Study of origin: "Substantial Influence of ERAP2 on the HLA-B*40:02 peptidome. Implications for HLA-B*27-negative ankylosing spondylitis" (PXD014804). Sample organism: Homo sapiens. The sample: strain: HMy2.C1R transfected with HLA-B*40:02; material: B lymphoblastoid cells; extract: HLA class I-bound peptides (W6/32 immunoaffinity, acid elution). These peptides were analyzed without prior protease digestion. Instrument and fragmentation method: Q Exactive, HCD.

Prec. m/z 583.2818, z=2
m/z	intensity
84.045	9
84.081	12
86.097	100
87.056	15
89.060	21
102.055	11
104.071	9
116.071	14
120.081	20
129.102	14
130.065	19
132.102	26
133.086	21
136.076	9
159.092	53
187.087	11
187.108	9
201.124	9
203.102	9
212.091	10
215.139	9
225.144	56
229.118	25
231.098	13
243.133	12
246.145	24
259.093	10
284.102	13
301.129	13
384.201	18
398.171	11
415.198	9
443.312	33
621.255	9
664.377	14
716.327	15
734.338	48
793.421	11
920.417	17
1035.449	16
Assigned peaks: 86.097: L/I immonium, 159.092: W immonium, 734.338: b(6), 132.102: y(1), 229.118: y(2)-NH3, 246.145: y(2), 920.417: b(7), 87.056: N immonium, 716.327: b(6)-H2O, 301.129: internal-WN, 84.081: K-NH3 immonium, 102.055: E immonium, 415.198: y(3)-NH3, 84.045: E-H2O immonium, 201.124: internal-SI, 621.255: b(5)
Best candidate: KEM[+15.9949]ESIWNL [confident, 99%]
Modifications: oxidation on M3
Monoisotopic mass: 1164.5485 Da
Intensity explained: 51%
Protein: FMR1-interacting protein NUFIP2 (NUFIP2, Q7Z417)
Organism: Homo sapiens
Observed mass: 1164.549 Da
Residues the ladder does not order: K1-S5